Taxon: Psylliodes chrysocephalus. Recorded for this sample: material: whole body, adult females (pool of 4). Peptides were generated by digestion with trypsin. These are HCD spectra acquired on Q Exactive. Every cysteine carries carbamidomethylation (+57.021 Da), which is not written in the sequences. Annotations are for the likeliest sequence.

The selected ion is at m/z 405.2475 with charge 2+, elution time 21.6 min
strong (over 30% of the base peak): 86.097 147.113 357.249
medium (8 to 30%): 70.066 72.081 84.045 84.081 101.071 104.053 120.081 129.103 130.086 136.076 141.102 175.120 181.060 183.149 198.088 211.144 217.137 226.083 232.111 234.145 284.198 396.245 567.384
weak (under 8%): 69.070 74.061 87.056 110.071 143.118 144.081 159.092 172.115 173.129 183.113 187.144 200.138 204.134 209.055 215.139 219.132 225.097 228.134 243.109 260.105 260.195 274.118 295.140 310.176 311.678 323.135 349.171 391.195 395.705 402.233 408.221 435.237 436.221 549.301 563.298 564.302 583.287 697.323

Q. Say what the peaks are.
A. 70.066 imm. P, 84.045 imm. Q-NH3, 84.081 imm. K-NH3, 86.097 imm. L/I, 87.056 imm. N, 101.071 a1, 129.103 y1-H2O, 130.086 y1-NH3, 147.113 y1, 183.149 int PI-CO, 211.144 int PI, 225.097 b2-H2O, 226.083 b2-NH3, 243.109 b2, 260.195 y2, 284.198 y5^2+, 323.135 b3-NH3, 357.249 y3, 396.245 prec-H2O^2+, 435.237 b4-H2O, 436.221 b4-NH3, 567.384 y5

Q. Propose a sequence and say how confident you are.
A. QNPIPIK
Posterior probability: 0.90
Could also be: none in contention

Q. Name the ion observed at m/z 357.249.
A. The peak at m/z 357.249 is assigned to y3, which represents the last 3 residues (PIK), charge 1+.

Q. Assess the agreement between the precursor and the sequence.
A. m/z calculated: 405.2476. Resulting error: -0.3 ppm.

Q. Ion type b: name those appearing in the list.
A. b2.

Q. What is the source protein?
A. Clathrin light chain (PSYICH_LOCUS816, A0A9P0CGU8), residues 204 to 210.